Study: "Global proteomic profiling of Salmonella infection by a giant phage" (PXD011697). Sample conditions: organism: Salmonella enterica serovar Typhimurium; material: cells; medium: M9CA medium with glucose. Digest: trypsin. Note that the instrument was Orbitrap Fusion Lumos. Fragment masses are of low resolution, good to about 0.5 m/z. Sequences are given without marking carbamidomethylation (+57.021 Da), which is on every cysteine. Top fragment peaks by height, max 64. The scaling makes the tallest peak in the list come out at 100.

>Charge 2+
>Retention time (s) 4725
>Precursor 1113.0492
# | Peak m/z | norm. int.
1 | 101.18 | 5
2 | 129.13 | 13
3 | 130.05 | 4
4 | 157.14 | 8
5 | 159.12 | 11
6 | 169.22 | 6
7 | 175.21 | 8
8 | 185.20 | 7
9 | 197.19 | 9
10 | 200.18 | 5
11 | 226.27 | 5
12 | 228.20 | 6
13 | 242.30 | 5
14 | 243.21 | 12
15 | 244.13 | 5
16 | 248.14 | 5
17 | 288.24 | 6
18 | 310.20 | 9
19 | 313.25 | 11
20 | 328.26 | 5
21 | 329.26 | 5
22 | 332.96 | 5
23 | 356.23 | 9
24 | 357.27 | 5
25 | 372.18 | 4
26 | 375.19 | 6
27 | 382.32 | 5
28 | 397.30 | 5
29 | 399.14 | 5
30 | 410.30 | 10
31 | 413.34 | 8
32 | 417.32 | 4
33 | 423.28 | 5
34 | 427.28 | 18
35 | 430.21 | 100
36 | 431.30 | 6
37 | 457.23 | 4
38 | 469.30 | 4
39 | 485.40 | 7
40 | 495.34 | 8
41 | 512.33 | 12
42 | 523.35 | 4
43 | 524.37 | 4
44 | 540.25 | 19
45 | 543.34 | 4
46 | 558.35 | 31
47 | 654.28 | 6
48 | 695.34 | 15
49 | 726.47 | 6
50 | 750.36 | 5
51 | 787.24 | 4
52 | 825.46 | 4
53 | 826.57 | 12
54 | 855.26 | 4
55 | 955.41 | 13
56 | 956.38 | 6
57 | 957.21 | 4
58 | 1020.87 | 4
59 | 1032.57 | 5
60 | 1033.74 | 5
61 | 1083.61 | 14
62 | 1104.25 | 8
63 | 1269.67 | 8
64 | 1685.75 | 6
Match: ALQNLWETWQEMHKPGTR
Est. probability: 99%
Other possibilities: -
Intensity explained: 60%
Backbone bonds with an ion: 13 of 17
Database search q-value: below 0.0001
Precursor neutral mass: 2224.084 Da
Annotated peaks: 157.14 a2 or y1-H2O; 159.12 imm W; 175.21 y1; 185.20 b2; 313.25 b3; 410.30 b4-NH3; 413.34 y4-NH3; 427.28 b4; 430.21 y4; 431.30 y4 13C; 512.33 a5; 523.35 b5-NH3; 540.25 b5; 558.35 y5; 695.34 y6; 726.47 b6; 750.36 y12²⁺; 826.57 y7; 955.41 y8; 956.38 y8 13C; 1083.61 y9; 1104.25 parent-H2O²⁺; 1269.67 y10; 1685.75 y13